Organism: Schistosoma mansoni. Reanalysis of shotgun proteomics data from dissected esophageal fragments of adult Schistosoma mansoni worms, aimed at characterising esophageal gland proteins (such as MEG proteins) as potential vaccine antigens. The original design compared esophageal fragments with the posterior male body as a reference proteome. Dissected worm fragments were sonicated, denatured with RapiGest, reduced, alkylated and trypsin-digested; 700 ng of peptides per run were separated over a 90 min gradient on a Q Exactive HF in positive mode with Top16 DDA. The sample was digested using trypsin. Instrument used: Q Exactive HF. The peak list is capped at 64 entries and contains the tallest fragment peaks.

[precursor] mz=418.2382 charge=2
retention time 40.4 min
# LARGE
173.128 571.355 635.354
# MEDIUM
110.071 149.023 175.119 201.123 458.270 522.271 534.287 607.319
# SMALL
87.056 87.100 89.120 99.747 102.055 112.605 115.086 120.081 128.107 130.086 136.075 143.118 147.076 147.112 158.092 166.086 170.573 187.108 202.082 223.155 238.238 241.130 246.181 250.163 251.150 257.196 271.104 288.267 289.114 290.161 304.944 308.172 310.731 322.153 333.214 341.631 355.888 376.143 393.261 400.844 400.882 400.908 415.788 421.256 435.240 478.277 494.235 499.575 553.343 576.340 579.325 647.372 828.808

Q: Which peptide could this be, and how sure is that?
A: SILSIM[Oxidation]R, probability 0.99

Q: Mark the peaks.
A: y1-NH3 (158.09) | a2 (173.13) | y1 (175.12) | b2 (201.12) | y2 (322.15) | y3 (435.24) | y4-CH4SO (458.27) | y4 (522.27) | y5-CH4SO (571.36) | y5 (635.35)
Further peaks fit a co-eluting peptide: HIGLGEISNSVK, charge 3, m/z 418.57; its peaks: y1 (147.11) | y2 (246.18) | b2 (251.15) | b3 (308.17) | y3 (333.21) | b4 (421.26) | b5 (478.28) | y5 (534.29) | b6 (607.32) | y6 (647.37)